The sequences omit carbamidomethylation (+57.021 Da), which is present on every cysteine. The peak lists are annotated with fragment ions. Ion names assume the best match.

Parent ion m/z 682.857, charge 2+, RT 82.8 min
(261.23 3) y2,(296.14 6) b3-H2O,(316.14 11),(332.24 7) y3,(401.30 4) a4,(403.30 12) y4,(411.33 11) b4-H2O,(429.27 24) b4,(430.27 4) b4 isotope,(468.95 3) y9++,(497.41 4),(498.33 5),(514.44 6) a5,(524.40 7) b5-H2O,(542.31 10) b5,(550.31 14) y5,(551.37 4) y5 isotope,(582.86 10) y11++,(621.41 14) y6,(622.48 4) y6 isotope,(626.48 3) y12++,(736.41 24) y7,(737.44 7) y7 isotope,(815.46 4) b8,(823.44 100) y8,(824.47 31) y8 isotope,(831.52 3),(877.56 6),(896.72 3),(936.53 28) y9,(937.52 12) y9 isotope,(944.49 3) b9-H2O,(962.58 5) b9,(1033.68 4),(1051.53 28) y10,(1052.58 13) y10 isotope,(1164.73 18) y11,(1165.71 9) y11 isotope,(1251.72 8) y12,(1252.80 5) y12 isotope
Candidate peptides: {"ISLDISDAFAANK": "confident"}
Modifications: none; Chemical formula: C60H97N15O21; Bond coverage: 11 of 12; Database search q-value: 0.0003; From protein: PB1 domain-containing protein (mhp683, Q5ZZM4); Residues: 124-136; Species: Mesomycoplasma hyopneumoniae; Measured neutral mass: 1363.699 Da

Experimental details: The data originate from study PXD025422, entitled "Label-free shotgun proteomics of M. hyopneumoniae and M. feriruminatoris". Organisms in this study: Mesomycoplasma hyopneumoniae 232 and Mycoplasma feriruminatoris. Cleaved with trypsin. Instrument and fragmentation method: LTQ Orbitrap Velos, CID. MS2 resolution: low (0.5 m/z tolerance).